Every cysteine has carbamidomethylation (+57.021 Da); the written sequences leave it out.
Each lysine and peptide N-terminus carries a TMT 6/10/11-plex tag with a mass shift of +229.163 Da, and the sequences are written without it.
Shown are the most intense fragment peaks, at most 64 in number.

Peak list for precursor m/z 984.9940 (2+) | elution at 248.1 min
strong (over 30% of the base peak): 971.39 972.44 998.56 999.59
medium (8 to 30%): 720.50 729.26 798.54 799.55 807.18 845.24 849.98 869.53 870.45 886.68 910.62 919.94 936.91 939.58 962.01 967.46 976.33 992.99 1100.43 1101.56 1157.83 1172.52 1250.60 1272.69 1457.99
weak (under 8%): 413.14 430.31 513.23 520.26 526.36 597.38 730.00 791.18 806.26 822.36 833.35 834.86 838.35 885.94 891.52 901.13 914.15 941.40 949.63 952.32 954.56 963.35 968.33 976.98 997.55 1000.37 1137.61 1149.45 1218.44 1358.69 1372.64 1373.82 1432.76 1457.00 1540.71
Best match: SLPASLAEPDFVMTDF (55%)
Neutral mass: 1967.973 Da
Marked peaks:
y(4)	513.23
y(8)	971.39
y(9)	1100.43
b(2)	430.31
b(6)	798.54
b(7)	869.53
b(8)	998.56
b(6) M+1	799.55
b(7) M+1	870.45
b(8) M+1	999.59

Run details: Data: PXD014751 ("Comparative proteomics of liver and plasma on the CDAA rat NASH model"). Organism: Rattus norvegicus. Protease for the digest: trypsin. Setup: Orbitrap Fusion Lumos, CID. MS2 resolution: low (0.5 m/z tolerance).